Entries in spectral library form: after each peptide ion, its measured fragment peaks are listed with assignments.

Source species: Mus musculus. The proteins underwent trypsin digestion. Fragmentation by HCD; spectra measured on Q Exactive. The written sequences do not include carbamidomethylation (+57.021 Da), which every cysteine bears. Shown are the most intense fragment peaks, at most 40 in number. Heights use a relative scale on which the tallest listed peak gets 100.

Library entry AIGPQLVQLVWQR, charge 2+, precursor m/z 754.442
• 115.087 — 14
• 120.081 — 36
• 127.087 — 13 "GP-CO internal"
• 129.103 — 15
• 130.087 — 10
• 136.076 — 14
• 147.112 — 21
• 155.081 — 14 "GP internal"
• 157.134 — 45 "a2"
• 175.119 — 34 "y1"
• 185.128 — 15 "b2"
• 213.159 — 13 "LV internal"
• 215.138 — 12
• 226.119 — 45 "PQ internal"
• 233.165 — 13
• 242.150 — 12 "b3"
• 283.139 — 40 "GPQ internal"
• 303.178 — 21 "y2"
• 314.207 — 26
• 339.202 — 22 "b4"
• 341.218 — 11 "QLV internal"
• 368.229 — 12
• 396.224 — 24 "IGPQ internal"
• 409.281 — 11
• 427.292 — 34
• 489.256 — 63 "y3"
• 495.292 — 16
• 526.362 — 11
• 588.326 — 40 "y4"
• 633.870 — 25 "y10++"
• 662.382 — 10 "y11++"
• 662.880 — 11 "y11++ 13C"
• 701.410 — 45 "y5"
• 812.438 — 12 "y6-NH3"
• 820.431 — 13
• 829.468 — 100 "y6"
• 928.536 — 87 "y7"
• 1041.619 — 46 "y8"
• 1169.672 — 12 "y9"
• 1323.758 — 22 "y11"
Reliability: 99%

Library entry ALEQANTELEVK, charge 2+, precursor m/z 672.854
• 101.071 — 10 "imm. Q"
• 102.055 — 15 "imm. E"
• 129.066 — 14
• 129.102 — 13 "y1-H2O"
• 130.086 — 10 "y1-NH3"
• 147.076 — 9
• 147.113 — 26 "y1"
• 157.133 — 100 "a2"
• 185.128 — 71 "b2"
• 185.164 — 14
• 213.160 — 12
• 215.139 — 6 "LE-CO internal"
• 240.097 — 31 "EQ-H2O internal"
• 242.150 — 12
• 243.133 — 9 "LE internal"
• 246.181 — 25 "y2"
• 256.165 — 6
• 258.109 — 16 "EQ internal"
• 311.135 — 11
• 314.170 — 13 "b3"
• 331.196 — 6
• 357.212 — 9 "y3-H2O"
• 375.223 — 12 "y3"
• 488.306 — 18 "y4"
• 507.265 — 10 "y9-H2O++"
• 563.274 — 10
• 617.347 — 9 "y5"
• 718.401 — 15 "y6"
• 719.393 — 6
• 733.358 — 8
• 832.441 — 30 "y7"
• 861.415 — 9
• 886.453 — 9 "y8-NH3"
• 903.477 — 44 "y8"
• 932.443 — 7
• 1014.511 — 14 "y9-NH3"
• 1020.422 — 9
• 1031.536 — 23 "y9"
• 1143.559 — 8 "y10-NH3"
• 1160.575 — 19 "y10"
Reliability: 99%

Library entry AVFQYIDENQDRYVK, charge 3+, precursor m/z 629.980
• 130.086 — 16 "y1-NH3"
• 136.075 — 32 "imm. Y"
• 143.118 — 100 "a2"
• 147.112 — 26 "y1"
• 165.102 — 48
• 169.133 — 18
• 171.112 — 41 "b2"
• 197.128 — 12
• 201.124 — 14
• 205.116 — 12
• 207.113 — 23
• 249.159 — 22
• 259.108 — 11
• 276.133 — 80 "FQ internal"
• 439.197 — 21 "FQY internal"
• 473.271 — 15
• 514.292 — 69
• 526.263 — 20 "y8++"
• 565.345 — 13 "y4"
• 583.776 — 26 "y9++"
• 621.806 — 11
• 640.317 — 23 "y10++"
• 640.819 — 38
• 690.386 — 14
• 713.339 — 14 "y11-NH3++"
• 721.849 — 88 "y11++"
• 777.368 — 29 "y12-NH3++"
• 777.867 — 49 "y12-NH3++ 13C"
• 785.875 — 17 "y12++"
• 786.378 — 26 "y12++ 13C"
• 831.458 — 26
• 859.407 — 43 "y13++"
• 859.910 — 71 "y13++ 13C"
• 986.997 — 12
• 1020.457 — 13
• 1027.573 — 34
• 1034.481 — 14 "y8-NH3"
• 1051.513 — 21 "y8"
• 1166.527 — 40 "y9"
• 1442.692 — 25 "y11"
Reliability: 99%